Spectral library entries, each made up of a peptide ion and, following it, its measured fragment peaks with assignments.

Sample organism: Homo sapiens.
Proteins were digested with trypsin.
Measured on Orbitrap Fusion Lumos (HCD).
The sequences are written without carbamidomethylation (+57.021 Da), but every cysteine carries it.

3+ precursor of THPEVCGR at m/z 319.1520
110.072 <72> imm. H
116.017 <16>
127.051 <12>
129.103 <19>
133.043 <38> imm. C(cam)
145.061 <10>
156.077 <18>
158.093 <11> y1-17
173.057 <14>
175.120 <43> y1
183.113 <10>
195.089 <38>
222.089 <11>
232.141 <77> y2
235.120 <12> HP internal
239.115 <100> b2
280.167 <11>
310.116 <12>
392.172 <78> y3
456.221 <43>
465.212 <19> b4
891.438 <12>
Assignment confidence: very high, 99%

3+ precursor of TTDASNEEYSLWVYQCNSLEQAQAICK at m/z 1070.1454
101.072 <11> imm. Q
110.072 <3>
120.081 <11>
129.066 <4>
129.102 <13> y1-18
130.065 <19>
130.087 <19> y1-17
132.081 <4>
133.043 <12> imm. C(cam)
136.076 <55> imm. Y
147.113 <19> y1
159.092 <78> imm. W
175.107 <4> a2
181.097 <11>
185.092 <5> b2-18
202.083 <4> SN internal
203.102 <8> b2
210.025 <8>
235.144 <3> VY-28 internal
244.093 <3> NE internal
258.160 <8> WV-28 internal
263.139 <3> VY internal
275.080 <8> CN internal
286.154 <8> WV internal
289.098 <7> QC internal
289.133 <9> y2-18
290.117 <4> y2-17
292.129 <21> YQ internal
304.128 <8>
307.143 <100> y2
311.133 <4>
318.131 <8> b3
344.101 <4> CNS-18 internal
362.110 <3> CNS internal
382.173 <3>
387.201 <4> SLW internal
389.169 <4> b4
391.198 <3> VYQ internal
403.139 <4> QCN internal
420.227 <26> y3
452.159 <3> YQC internal
455.135 <3>
458.188 <3> b5-18
473.144 <3>
486.278 <3>
491.265 <25> y4
602.299 <4> y5-17
619.322 <14> y5
690.362 <15> y6
732.290 <3>
766.343 <3> y13-18(2+)
801.395 <4> y7-17
818.417 <13> y7
848.320 <4> b8
947.471 <21> y8
1011.394 <3> b9
1016.425 <4>
1060.537 <10> y9
1147.571 <11> y10
1193.497 <5> b11-18
1211.493 <8> b11
1261.614 <8> y11
1421.659 <7> y12
1712.780 <3> y14
Assignment confidence: very high, 99%

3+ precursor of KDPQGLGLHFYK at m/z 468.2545
101.071 <17> imm. Q
101.107 <5> a1
102.055 <4>
104.053 <16>
110.071 <36> imm. H
115.087 <11>
120.081 <19> imm. F
129.102 <100> y1-18
130.086 <17> y1-17
136.076 <18> imm. Y
143.118 <13>
147.112 <28> y1
173.129 <7>
175.118 <6>
177.054 <5>
185.092 <6> DP-28 internal
187.144 <45>
188.914 <4>
198.124 <10>
199.107 <6>
207.937 <4>
209.092 <9>
213.087 <5> DP internal
215.139 <15>
226.118 <38> b2-18
227.102 <11> b2-17
232.139 <5>
233.934 <5>
244.129 <13> b2
246.090 <7>
247.144 <4>
248.160 <5>
251.946 <10>
257.139 <5> HF-28 internal
283.141 <12> PQG internal
285.134 <10> HF internal
292.200 <13>
293.956 <10>
297.655 <5> y4(2+)
308.171 <11> GLH internal
310.176 <15> y2
317.127 <8>
322.213 <8>
385.190 <4>
408.023 <5>
455.238 <7> GLHF internal
457.243 <17> y3
473.758 <4> b9(2+)
476.268 <4>
508.250 <16> b5-18
509.235 <5> b5-17
526.260 <15> b5
580.319 <7> y10(2+)
580.820 <8> y10(2+) M+1
594.302 <13> y4
621.335 <8> b6-18
623.338 <4>
692.373 <9>
696.364 <4> b7
722.408 <16>
764.408 <14> y6
806.414 <9>
934.513 <11> y8
1045.546 <5> y9-17
Assignment confidence: very high, 99%